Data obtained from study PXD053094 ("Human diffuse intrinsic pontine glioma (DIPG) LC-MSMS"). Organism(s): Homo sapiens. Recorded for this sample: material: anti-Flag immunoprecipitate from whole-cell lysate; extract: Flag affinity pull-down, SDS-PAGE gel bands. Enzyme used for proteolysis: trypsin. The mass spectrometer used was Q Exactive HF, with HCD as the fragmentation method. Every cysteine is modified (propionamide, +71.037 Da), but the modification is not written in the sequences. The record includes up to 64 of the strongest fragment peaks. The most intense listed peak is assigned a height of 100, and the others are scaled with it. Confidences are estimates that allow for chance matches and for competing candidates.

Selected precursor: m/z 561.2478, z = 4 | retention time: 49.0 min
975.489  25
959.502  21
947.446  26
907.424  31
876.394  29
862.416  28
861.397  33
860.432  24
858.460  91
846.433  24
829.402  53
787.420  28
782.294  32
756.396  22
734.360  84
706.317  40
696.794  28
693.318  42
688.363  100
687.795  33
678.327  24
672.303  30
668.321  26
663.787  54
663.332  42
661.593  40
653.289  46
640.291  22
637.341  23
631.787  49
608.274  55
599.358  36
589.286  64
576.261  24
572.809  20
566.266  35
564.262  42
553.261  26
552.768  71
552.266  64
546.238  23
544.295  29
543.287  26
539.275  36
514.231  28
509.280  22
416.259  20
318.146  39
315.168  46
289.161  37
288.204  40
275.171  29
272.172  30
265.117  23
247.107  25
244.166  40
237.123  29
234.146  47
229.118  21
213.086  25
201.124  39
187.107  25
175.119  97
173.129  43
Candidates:
  YGDSEFTVQSTTGHCVHM[Oxidation]R (90%)
Theoretical neutral mass: 2240.9579 Da
Bonds covered: 5 of 18
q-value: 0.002
Protein match: Heterogeneous nuclear ribonucleoprotein F (HNRNPF, P52597)
Residues: 276-294
Observed mass: 2240.962 Da
Annotation: 175.119 y1; 514.231 y8^2; 608.274 y10^2; 672.303 y11^2; 564.262 y14^3; 862.416 y7-CH4SO; 663.787 y11-NH3^2; 782.294 b7-H2O